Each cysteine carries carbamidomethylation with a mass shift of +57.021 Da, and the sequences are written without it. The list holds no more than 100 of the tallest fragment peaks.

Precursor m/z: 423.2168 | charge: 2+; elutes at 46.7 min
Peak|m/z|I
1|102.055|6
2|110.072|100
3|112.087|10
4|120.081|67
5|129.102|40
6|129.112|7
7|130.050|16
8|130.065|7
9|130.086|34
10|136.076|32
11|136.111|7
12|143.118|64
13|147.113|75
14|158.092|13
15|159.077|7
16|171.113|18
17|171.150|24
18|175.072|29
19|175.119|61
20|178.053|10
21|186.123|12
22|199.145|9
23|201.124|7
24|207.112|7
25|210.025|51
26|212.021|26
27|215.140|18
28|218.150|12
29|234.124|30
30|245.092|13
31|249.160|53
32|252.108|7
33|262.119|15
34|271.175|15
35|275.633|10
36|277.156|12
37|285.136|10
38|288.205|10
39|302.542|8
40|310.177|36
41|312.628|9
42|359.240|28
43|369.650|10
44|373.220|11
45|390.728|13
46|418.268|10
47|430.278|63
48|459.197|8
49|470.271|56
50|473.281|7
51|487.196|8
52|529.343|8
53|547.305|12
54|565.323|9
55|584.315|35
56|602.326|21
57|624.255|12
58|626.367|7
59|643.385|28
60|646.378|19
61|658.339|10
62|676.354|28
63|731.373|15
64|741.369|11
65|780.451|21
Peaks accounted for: 175.119 is y1 +R, 373.220 is y3 +PT, 470.271 is y4 +P, 584.315 is y5 +N, 262.119 is b2 +NF, 158.092 is y1-17, 245.092 is b2-17, 234.124 is a2, 112.087 is immonium R-17, 120.081 is immonium F
Match: NFNPPTR
Match probability: 95%
Formula: C37H56N12O11
Calculated monoisotopic mass: 844.4192 Da
Error: -0.1 ppm
Intensity explained: 22%
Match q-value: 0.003
Protein's organism: Homo sapiens
Precursor neutral mass: 844.419 Da

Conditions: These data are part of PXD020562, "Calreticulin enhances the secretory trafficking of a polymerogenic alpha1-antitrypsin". Species: Homo sapiens. Sample details: strain: Huh7.5; material: hepatoma cells; treatment: transfected with eYFP-ATZ; extract: GFP-Trap pull-down of eYFP-ATZ. The protein sample was treated with trypsin for digestion. MS/MS fragmentation: HCD.